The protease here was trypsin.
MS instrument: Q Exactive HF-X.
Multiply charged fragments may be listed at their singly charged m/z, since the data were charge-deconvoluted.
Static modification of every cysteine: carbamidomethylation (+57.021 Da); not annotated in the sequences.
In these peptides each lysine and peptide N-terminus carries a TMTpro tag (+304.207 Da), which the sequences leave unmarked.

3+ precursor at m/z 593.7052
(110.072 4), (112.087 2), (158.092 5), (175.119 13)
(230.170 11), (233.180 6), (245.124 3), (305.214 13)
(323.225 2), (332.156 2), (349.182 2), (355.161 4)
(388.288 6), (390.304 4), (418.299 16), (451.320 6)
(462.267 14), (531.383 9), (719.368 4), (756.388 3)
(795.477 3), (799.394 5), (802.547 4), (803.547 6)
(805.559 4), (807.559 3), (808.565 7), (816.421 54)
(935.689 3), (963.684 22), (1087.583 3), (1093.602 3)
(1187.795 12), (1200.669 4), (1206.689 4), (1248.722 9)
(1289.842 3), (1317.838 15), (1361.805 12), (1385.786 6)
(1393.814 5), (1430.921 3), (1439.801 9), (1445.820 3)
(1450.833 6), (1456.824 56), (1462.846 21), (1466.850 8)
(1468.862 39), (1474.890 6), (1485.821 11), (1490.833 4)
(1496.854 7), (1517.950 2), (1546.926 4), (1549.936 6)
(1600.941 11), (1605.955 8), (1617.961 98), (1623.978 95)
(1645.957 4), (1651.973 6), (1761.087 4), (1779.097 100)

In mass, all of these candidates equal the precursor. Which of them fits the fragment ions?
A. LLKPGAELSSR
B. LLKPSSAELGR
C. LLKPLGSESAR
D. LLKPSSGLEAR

Candidate A: LLKPGAELSSR. Count the b and y ions that match: 13 for A, 8 for B, 8 for C and 8 for D.

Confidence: secure
Assigned peaks: Imm-R-NH3 112.087 | y1-NH3 158.092 | y1 175.119 | y2-NH3 245.124 | whole tag 305.214 | y3-NH3 332.156 | y3 349.182 | int PGAE 355.161 | a1 390.304 | b1 418.299 | y4 462.267 | b2 531.383 | y7 719.368 | y8-NH3 799.394 | y8 816.421 | a3 935.689 | b3 963.684 | y9 1248.722 | a7 1289.842 | b7 1317.838 | y10 1361.805 | b8 1430.921 | b9 1517.950 | p 1779.097